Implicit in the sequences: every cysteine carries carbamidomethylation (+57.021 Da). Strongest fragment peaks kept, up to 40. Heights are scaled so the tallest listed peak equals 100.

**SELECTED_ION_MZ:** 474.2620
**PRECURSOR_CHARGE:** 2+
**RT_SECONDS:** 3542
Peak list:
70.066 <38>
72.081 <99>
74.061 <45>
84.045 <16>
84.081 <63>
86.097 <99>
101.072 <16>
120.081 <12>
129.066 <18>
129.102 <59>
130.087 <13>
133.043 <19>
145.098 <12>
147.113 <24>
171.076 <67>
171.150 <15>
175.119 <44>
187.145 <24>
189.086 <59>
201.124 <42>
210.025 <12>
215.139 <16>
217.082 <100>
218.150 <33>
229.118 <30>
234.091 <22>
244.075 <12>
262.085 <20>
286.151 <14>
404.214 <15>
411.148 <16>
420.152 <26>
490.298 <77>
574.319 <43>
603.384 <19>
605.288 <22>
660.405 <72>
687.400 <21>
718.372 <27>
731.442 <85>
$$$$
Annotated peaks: y1 +R at 175.119, y4 +TIT at 490.298, y5 +L at 603.384, y6 +G at 660.405, y7 +A at 731.442, b2 +TD at 217.082, a1 at 74.061, a2 at 189.086, int. AG-CO at 101.072, int. AG at 129.066, int. LT-CO at 187.145, int. LT at 215.139, immonium L/I at 86.097
Peptide call: TDAGLTITR [99%]
Modified residues: none; Theoretical neutral mass: 946.5084 Da; Error: +1.1 ppm; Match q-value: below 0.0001; Protein: Electron transfer flavoprotein subunit beta (Etfb, Q8MR58); Protein positions: 155-163; Precursor neutral mass: 946.509 Da

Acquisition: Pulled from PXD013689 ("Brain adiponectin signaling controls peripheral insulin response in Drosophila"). Sample: Drosophila melanogaster. Recorded for this sample: material: whole larvae lysate; extract: anti-Myc immunoprecipitation. The protease used was trypsin. What were the spectra measured on? Q Exactive.